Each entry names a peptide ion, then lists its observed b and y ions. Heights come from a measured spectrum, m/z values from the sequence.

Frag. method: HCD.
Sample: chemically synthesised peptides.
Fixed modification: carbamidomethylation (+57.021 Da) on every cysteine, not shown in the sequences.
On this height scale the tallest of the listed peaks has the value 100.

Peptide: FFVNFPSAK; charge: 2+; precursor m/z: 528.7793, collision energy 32
147.113 3 y1
218.150 3 y2
295.144 50 b2
305.182 4 y3
381.711 1 y7++
394.213 3 b3
402.235 63 y4
455.245 2 y8++
508.255 2 b4
549.303 23 y5
655.324 1 b5
663.346 51 y6
762.414 100 y7
909.483 19 y8

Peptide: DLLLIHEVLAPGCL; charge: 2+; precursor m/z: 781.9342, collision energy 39
132.102 6 y1
229.118 27 b2
292.133 66 y2
342.202 67 b3
349.154 18 y3
446.207 100 y4
455.286 54 b4
517.244 14 y5
568.370 17 b5
705.429 40 b6
834.472 60 b7
933.540 39 b8
1046.625 15 b9
1117.662 8 b10

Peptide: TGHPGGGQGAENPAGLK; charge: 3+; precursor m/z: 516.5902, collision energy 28
147.113 33 y1
159.076 12 b2
243.158 22 y5++
296.135 20 b3
300.179 6 y6++
317.218 13 y3
346.659 32 b8++
375.170 35 b9++
410.688 20 b10++
450.210 10 b5
475.210 10 b11++
485.308 85 y5
507.231 13 b6
532.231 8 b12++
564.253 24 b7
599.351 77 y6
626.818 10 y14++
692.311 37 b8
695.347 15 y15++
728.394 100 y7
749.333 47 b9
799.431 22 y8
820.370 23 b10
856.452 61 y9
949.412 10 b11

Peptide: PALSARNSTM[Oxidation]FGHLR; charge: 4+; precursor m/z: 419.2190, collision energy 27
169.097 36 b2
175.119 22 y1
213.135 13 y3++
241.645 8 y4++
282.181 6 b3
288.203 17 y2
315.180 10 y5++
355.701 2 b7++
388.697 7 y6++
399.217 10 b8++
425.262 25 y3
439.221 2 y7++
449.741 12 b9++
464.898 18 y12+++
482.283 47 y4
482.737 2 y8++
502.593 67 y13+++
523.258 8 b10++
526.272 53 y14+++
629.352 43 y5
653.328 15 y11++
696.844 100 y12++
753.386 5 y13++
776.387 6 y6
877.435 3 y7

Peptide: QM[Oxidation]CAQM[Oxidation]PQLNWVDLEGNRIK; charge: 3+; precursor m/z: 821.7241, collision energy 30
147.113 9 y1
276.101 19 b2
294.185 6 y5++
415.248 9 y7++
472.762 12 y8++
507.169 14 b4
522.296 6 y9++
587.362 29 y5
615.336 10 y10++
635.228 9 b5
716.405 28 y6
728.899 11 y12++
782.263 24 b6
829.489 35 y7
841.455 100 y14++
914.972 17 y15++
944.516 77 y8
979.002 7 y16++
1043.584 38 y9
1229.664 20 y10
1343.707 27 y11
1456.791 10 y12
1681.902 7 y14

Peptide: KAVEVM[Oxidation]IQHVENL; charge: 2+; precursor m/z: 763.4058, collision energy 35
132.102 14 y1
200.139 35 b2
246.145 24 y2
299.208 39 b3
337.681 14 b6++
375.187 7 y3
428.250 26 b4
526.781 100 b9++
576.316 19 b10++
611.315 50 y5
640.837 32 b11++
674.354 25 b6
739.373 12 y6
787.438 20 b7
915.497 68 b8
1052.556 14 b9
1098.561 14 y9
1227.604 7 y10

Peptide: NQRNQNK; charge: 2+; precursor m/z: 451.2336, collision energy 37
147.113 100 y1
243.109 45 b2
257.130 11 b4++
261.156 48 y2
321.159 24 b5++
394.212 13 y6++
399.210 100 b3
503.257 13 y4
513.253 99 b4
641.311 78 b5
659.358 52 y5
755.354 64 b6
787.417 14 y6

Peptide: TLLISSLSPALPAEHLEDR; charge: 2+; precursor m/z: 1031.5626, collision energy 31
175.119 10 y1
215.139 59 b2
290.146 6 y2
328.223 62 b3
419.188 6 y3
441.307 12 b4
528.339 7 b5
532.273 5 y4
540.278 2 y9++
615.371 6 b6
624.323 8 y11++
667.839 3 y12++
669.331 19 y5
728.455 3 b7
767.897 1 y14++
798.374 3 y6
811.413 2 y15++
815.487 3 b8
867.955 2 y16++
869.411 3 y7
912.540 1 b9
924.497 1 y17++
966.464 63 y8
983.577 1 b10
1079.548 8 y9
1096.661 1 b11
1150.585 7 y10
1247.638 100 y11
1334.670 60 y12
1447.754 15 y13
1534.786 12 y14
1621.818 23 y15
1734.902 5 y16